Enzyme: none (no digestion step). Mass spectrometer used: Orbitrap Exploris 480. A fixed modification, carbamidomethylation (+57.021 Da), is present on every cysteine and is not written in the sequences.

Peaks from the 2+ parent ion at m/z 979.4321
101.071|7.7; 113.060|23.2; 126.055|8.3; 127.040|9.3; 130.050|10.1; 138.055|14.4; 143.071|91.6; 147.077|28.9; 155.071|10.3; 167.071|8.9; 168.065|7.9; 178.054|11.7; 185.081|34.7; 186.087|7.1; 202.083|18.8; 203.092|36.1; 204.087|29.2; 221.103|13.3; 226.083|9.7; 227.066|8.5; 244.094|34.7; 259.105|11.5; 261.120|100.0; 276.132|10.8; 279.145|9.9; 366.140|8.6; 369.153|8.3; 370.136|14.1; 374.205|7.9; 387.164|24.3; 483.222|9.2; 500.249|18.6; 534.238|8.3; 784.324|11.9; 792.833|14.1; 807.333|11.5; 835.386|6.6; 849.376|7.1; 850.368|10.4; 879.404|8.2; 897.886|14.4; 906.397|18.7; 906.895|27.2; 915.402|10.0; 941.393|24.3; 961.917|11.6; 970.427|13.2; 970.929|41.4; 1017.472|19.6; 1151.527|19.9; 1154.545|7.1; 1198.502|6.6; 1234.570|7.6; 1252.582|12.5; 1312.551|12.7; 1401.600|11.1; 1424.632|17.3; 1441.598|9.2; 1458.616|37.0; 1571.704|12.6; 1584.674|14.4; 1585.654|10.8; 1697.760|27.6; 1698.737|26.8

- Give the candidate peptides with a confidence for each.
  1. SNGQLGSCHPLTGDCINQ (0.99)

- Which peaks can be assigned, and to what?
  101.071 → immonium Q
130.050 → y1-17
147.077 → y1
186.087 → int(GQ)
202.083 → b2
244.094 → y2-17
259.105 → b3
261.120 → y2
369.153 → b4-18
370.136 → b4-17
374.205 → y3
387.164 → b4
483.222 → b5-17
500.249 → b5
534.238 → y4
784.324 → b15-17^2
792.833 → b15^2
807.333 → y7
849.376 → b16^2
897.886 → b17-17^2
906.397 → b17^2
906.895 → b17^2 13C
941.393 → b9
970.427 → precursor-18^2
1017.472 → y9
1151.527 → b11
1234.570 → b12-18
1252.582 → b12
1401.600 → y12
1424.632 → b14
1441.598 → y13-17
1458.616 → y13
1571.704 → y14
1584.674 → b15

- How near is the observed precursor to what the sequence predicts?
  The error is +4.0 ppm relative to the theoretical m/z of 979.4282.

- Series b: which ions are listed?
  b2, b3, b4, b5, b9, b11, b12, b14, b15, b16 and b17.